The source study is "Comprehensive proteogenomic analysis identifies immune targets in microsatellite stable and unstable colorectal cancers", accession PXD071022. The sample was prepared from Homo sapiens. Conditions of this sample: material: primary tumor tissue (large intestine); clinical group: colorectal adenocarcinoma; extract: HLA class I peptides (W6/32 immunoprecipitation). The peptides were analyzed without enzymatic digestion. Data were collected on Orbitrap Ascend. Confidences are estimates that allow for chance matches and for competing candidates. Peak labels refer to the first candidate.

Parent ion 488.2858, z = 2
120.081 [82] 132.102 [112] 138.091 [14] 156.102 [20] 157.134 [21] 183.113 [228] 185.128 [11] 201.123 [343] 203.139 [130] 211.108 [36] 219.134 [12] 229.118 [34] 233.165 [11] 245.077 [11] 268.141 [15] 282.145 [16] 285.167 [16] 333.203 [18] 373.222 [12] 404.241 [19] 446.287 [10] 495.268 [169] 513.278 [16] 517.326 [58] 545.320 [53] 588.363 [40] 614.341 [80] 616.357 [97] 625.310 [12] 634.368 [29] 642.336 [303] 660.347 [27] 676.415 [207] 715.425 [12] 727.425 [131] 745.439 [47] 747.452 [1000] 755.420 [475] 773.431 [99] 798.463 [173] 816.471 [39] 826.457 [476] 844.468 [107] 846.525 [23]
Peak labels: 132.102 y1 +L, 203.139 y2 +A, 676.415 y6, 747.452 y7 +A, 846.525 y8 +V, 229.118 b2 +EV, 513.278 b5 +AGR, 660.347 b6 +F, 773.431 b7 +L, 844.468 b8 +A, 185.128 y2-18, 211.108 b2-18, 282.145 b3-18, 495.268 b5-18, 642.336 b6-18, 755.420 b7-18, 826.457 b8-18, 201.123 a2, 745.439 a7, 816.471 a8, 285.167 int(AGR), 120.081 imm F
Best hit: EVAGRFLAL
Match probability: 0.99
Alternative assignments: none close
PTMs: none
Elemental formula: C45H74N12O12
Calculated monoisotopic mass: 974.5549 Da
Share of listed intensity explained: 78%
Cleavages seen: 7 of 8
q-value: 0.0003
Protein match: Left-right determination factor 1 (LEFTY1, O75610)
Species: Homo sapiens
Neutral mass: 974.557 Da